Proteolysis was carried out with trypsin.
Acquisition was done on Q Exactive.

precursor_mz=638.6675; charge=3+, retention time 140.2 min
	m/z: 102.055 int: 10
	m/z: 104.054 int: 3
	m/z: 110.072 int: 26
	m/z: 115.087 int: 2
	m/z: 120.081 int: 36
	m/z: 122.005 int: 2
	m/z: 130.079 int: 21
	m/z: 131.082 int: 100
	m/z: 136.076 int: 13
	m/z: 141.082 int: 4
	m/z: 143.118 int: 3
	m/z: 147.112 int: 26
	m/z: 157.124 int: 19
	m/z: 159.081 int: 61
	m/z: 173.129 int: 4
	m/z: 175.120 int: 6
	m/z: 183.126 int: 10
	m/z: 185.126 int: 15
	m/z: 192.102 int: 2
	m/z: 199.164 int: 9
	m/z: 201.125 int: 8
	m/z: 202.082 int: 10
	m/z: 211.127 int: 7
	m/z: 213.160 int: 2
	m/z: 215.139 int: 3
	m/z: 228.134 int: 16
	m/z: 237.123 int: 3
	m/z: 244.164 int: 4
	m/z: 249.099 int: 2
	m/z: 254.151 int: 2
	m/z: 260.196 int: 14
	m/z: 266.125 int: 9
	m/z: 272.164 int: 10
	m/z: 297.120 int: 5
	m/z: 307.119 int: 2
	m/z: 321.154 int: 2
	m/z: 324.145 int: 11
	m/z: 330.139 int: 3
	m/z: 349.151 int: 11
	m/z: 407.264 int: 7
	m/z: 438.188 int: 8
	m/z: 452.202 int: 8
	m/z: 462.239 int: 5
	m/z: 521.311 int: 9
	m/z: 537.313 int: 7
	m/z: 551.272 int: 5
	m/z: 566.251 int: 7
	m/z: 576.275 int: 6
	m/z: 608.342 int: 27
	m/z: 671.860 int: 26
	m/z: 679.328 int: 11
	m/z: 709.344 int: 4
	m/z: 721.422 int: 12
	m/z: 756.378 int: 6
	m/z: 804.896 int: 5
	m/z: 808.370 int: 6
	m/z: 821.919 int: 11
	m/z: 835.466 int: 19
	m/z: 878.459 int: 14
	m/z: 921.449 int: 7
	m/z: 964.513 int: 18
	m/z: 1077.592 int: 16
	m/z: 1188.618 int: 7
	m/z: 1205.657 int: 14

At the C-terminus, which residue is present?
Lysine, symbol K.

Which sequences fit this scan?
SALNWHQLENLSNFIK
Conf.: 99%
Could also be: none found

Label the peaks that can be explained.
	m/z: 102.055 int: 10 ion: imm(E)
	m/z: 104.054 int: 3 ion: unassigned
	m/z: 110.072 int: 26 ion: imm(H)
	m/z: 115.087 int: 2 ion: unassigned
	m/z: 120.081 int: 36 ion: imm(F)
	m/z: 122.005 int: 2 ion: unassigned
	m/z: 130.079 int: 21 ion: unassigned
	m/z: 131.082 int: 100 ion: a2
	m/z: 136.076 int: 13 ion: unassigned
	m/z: 141.082 int: 4 ion: unassigned
	m/z: 143.118 int: 3 ion: unassigned
	m/z: 147.112 int: 26 ion: y1
	m/z: 157.124 int: 19 ion: unassigned
	m/z: 159.081 int: 61 ion: unassigned
	m/z: 173.129 int: 4 ion: int. LS-CO
	m/z: 175.120 int: 6 ion: unassigned
	m/z: 183.126 int: 10 ion: unassigned
	m/z: 185.126 int: 15 ion: unassigned
	m/z: 192.102 int: 2 ion: unassigned
	m/z: 199.164 int: 9 ion: unassigned
	m/z: 201.125 int: 8 ion: int. LS
	m/z: 202.082 int: 10 ion: int. SN
	m/z: 211.127 int: 7 ion: unassigned
	m/z: 213.160 int: 2 ion: unassigned
	m/z: 215.139 int: 3 ion: unassigned
	m/z: 228.134 int: 16 ion: int. LN
	m/z: 237.123 int: 3 ion: unassigned
	m/z: 244.164 int: 4 ion: a3
	m/z: 249.099 int: 2 ion: unassigned
	m/z: 254.151 int: 2 ion: b3-H2O
	m/z: 260.196 int: 14 ion: y2
	m/z: 266.125 int: 9 ion: int. HQ
	m/z: 272.164 int: 10 ion: b3
	m/z: 297.120 int: 5 ion: unassigned
	m/z: 307.119 int: 2 ion: unassigned
	m/z: 321.154 int: 2 ion: unassigned
	m/z: 324.145 int: 11 ion: int. WH
	m/z: 330.139 int: 3 ion: unassigned
	m/z: 349.151 int: 11 ion: int. SNF
	m/z: 407.264 int: 7 ion: y3
	m/z: 438.188 int: 8 ion: int. NWH
	m/z: 452.202 int: 8 ion: int. WHQ
	m/z: 462.239 int: 5 ion: unassigned
	m/z: 521.311 int: 9 ion: y4
	m/z: 537.313 int: 7 ion: unassigned
	m/z: 551.272 int: 5 ion: int. LNWH
	m/z: 566.251 int: 7 ion: int. NWHQ
	m/z: 576.275 int: 6 ion: unassigned
	m/z: 608.342 int: 27 ion: y5
	m/z: 671.860 int: 26 ion: y11++
	m/z: 679.328 int: 11 ion: unassigned
	m/z: 709.344 int: 4 ion: b6
	m/z: 721.422 int: 12 ion: y6
	m/z: 756.378 int: 6 ion: y12-NH3++
	m/z: 804.896 int: 5 ion: unassigned
	m/z: 808.370 int: 6 ion: unassigned
	m/z: 821.919 int: 11 ion: y13++
	m/z: 835.466 int: 19 ion: y7
	m/z: 878.459 int: 14 ion: y14++
	m/z: 921.449 int: 7 ion: unassigned
	m/z: 964.513 int: 18 ion: y8
	m/z: 1077.592 int: 16 ion: y9
	m/z: 1188.618 int: 7 ion: y10-NH3
	m/z: 1205.657 int: 14 ion: y10

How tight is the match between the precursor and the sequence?
Calculated m/z 638.6671 implies an error of +0.6 ppm.

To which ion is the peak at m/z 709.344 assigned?
m/z 709.344 is due to b6, that is, the first 6 residues (SALNWH), charge 1+.

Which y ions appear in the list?
y1, y2, y3, y4, y5, y6, y7, y8, y9, y10, y11, y13 and y14.